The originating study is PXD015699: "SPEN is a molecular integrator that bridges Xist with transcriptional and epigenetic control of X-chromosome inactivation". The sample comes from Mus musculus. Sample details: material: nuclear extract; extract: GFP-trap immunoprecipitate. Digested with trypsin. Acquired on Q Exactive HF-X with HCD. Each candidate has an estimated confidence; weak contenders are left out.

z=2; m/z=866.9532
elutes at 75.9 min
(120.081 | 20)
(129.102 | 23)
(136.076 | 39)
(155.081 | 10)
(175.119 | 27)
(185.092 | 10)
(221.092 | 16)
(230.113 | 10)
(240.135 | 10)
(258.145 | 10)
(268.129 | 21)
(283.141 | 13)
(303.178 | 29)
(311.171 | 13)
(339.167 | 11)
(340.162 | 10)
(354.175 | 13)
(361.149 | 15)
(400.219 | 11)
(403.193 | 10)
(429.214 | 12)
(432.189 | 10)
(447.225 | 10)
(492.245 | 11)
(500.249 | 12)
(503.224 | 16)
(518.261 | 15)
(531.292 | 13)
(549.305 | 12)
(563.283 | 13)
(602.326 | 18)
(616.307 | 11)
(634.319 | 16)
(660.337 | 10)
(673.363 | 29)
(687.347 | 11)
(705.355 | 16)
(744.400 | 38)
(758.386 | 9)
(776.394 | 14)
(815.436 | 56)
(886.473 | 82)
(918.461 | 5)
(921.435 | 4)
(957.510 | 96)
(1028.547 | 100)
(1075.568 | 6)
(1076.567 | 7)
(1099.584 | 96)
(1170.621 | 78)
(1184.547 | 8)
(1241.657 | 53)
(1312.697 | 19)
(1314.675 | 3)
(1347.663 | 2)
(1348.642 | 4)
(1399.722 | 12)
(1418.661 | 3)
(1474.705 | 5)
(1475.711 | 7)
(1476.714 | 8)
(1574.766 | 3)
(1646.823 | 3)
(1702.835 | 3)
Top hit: YGLSAAAAAAAAAAAVEQR, probability 0.99
PTMs: none
Share of listed intensity explained: 74%
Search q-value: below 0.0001
From protein: Probable E3 ubiquitin-protein ligase IRF2BPL (Irf2bpl, Q8K3X4)
Protein's organism: Mus musculus
Measured neutral mass: 1731.892 Da
Order not fixed by the main ion series: Y1-G2, V16-E17
Fragment matches: 136.076 -> imm Y, 175.119 -> y1, 221.092 -> b2, 230.113 -> internal SAA, 240.135 -> internal GLS-H2O, 258.145 -> internal GLS, 303.178 -> y2, 403.193 -> b4-H2O, 492.245 -> b5, 531.292 -> y4, 563.283 -> b6, 602.326 -> y5, 616.307 -> b7-H2O, 634.319 -> b7, 673.363 -> y6, 687.347 -> b8-H2O, 705.355 -> b8, 744.400 -> y7, 758.386 -> b9-H2O, 776.394 -> b9, 815.436 -> y8, 886.473 -> y9, 918.461 -> b11, 957.510 -> y10, 1028.547 -> y11, 1099.584 -> y12, 1170.621 -> y13, 1241.657 -> y14, 1312.697 -> y15, 1399.722 -> y16